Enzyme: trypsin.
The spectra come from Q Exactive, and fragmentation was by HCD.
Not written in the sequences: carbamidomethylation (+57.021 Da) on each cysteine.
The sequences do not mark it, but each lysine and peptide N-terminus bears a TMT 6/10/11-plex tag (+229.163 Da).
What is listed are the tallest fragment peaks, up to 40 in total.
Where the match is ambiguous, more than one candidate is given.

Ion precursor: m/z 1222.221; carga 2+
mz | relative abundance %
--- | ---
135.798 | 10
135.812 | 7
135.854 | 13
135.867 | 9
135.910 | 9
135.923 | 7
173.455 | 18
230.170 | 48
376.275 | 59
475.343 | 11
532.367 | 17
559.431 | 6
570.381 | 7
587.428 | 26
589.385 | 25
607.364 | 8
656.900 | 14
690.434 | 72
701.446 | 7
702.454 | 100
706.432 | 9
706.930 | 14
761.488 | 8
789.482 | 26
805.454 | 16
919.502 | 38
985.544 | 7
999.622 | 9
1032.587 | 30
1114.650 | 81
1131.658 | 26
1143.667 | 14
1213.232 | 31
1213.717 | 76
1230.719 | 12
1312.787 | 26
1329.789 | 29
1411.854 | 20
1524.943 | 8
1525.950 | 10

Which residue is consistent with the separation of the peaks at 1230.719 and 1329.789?
Delta = 99.070; match: valine (V) (residue mass 99.068).

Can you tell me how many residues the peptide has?
17 residues.

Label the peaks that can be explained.
376.28 y1+, 475.34 y2+, 532.37 y3+, 589.39 y4+, 690.43 y5+, 805.45 y6+, 919.50 y7+, 1032.59 y8+, 1131.66 y9+, 1230.72 y10+, 1329.79 y11+, 587.43 b1+, 702.45 b2+, 789.48 b3+, 999.62 b5+, 1114.65 b6+, 1213.72 b7+, 1312.79 b8+, 656.90 b8++, 1411.85 b9+, 706.43 b9++, 1524.94 b10+, 559.43 a1+, 761.49 a3+, 230.17 intact tag, 706.93 b9++ iso1, 1525.95 b10+ iso1

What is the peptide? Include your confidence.
KDSPLDVVVINDTGGVK
Confidence: confident, 99%

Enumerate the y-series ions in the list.
y1, y2, y3, y4, y5, y6, y7, y8, y9, y10 and y11.

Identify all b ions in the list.
b1, b2, b3, b5, b6, b7, b8, b9 and b10.